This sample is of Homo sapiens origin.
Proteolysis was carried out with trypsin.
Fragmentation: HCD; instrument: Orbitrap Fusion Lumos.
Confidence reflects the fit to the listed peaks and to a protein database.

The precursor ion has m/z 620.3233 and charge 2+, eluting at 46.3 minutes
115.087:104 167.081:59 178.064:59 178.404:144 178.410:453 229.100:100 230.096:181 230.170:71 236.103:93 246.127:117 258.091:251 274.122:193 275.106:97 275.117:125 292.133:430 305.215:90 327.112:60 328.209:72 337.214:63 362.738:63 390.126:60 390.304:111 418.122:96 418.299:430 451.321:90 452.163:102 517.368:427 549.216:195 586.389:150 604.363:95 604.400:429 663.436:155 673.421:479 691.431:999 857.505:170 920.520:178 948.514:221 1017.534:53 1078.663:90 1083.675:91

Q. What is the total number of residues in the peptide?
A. The peptide is 8 residues long.

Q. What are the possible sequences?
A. [TMTpro]-LVSSPC[Carbamidomethyl]C[Carbamidomethyl]I - 0.99

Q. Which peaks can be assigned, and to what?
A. 230.096 -> internal PC[Carbamidomethyl]-CO, 258.091 -> internal PC[Carbamidomethyl], 274.122 -> y2-H2O, 292.133 -> y2, 305.215 -> intact tag, 390.304 -> a1, 418.122 -> internal PC[Carbamidomethyl]C[Carbamidomethyl], 418.299 -> b1, 452.163 -> y3, 517.368 -> b2, 549.216 -> y4, 586.389 -> b3-H2O, 604.400 -> b3, 663.436 -> a4, 673.421 -> b4-H2O, 691.431 -> b4, 920.520 -> a6, 948.514 -> b6

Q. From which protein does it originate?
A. Heat shock protein HSP 90-beta (HSP90AB1, P08238), residues 584 to 591 (other genes whose proteins hold it: 1).

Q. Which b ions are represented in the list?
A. b1, b2, b3, b4 and b6.

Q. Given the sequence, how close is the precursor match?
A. The error is -0.3 ppm, given a calculated m/z of 620.3235.